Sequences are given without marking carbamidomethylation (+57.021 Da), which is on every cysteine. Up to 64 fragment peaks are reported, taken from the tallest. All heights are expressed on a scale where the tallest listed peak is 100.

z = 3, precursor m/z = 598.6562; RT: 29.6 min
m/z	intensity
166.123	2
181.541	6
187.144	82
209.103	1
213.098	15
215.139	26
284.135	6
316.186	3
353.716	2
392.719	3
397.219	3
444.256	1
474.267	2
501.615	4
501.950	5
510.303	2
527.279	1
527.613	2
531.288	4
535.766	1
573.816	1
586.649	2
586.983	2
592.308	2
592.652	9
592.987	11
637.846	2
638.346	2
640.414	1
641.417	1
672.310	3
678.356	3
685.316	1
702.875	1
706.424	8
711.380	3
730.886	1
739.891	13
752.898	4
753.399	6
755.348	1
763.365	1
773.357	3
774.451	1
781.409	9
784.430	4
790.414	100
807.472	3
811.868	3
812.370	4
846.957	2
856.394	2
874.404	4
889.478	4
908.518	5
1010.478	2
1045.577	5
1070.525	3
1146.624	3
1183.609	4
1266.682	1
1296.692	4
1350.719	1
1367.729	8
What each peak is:
ion	m/z
y2+ +HG	213.098
y3+ +A	284.135
y4+ +L	397.219
y5+ +L	510.303
y7+ +PV	706.424
y7++	353.716
y8+ +T	807.472
y9+ +T	908.518
y10+ +H	1045.577
y11+ +T	1146.624
y11++	573.816
y12++ +Q	637.846
y13++ +F	711.380
y14++ +G	739.891
y15++ +T	790.414
y15+++	527.279
y16++ +I	846.957
b2+ +TI	215.139
b3+ +T	316.186
y14-H2O++	730.886
y15-H2O++	781.409
b10-H2O+	1070.525
b10-H2O++	535.766
a2+	187.144
precursor-H2O+++	592.652
internal AH	209.103
y15+++ isotope	527.613
precursor-H2O+++ isotope	592.987
y12++ isotope	638.346
Possible peptides:
* TITGFQTHTTPVLLAHG - very high
Mods: none
Elemental formula: C81H128N22O24
Monoisotopic mass: 1792.9472 Da
Share of listed intensity explained: 76%
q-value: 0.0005
From protein: 26S proteasome non-ATPase regulatory subunit 2 (PSMD2, Q13200)
Neutral mass: 1792.947 Da
Order not shown by the fragments: P11-V12, H16-G17

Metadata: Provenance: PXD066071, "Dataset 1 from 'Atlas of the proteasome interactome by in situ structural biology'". The sample is from Homo sapiens. Sample conditions: treatment: in situ SDA crosslinking with UV; fraction: SEC fraction 7. For digestion, trypsin was used. The instrument in this experiment was Orbitrap Eclipse.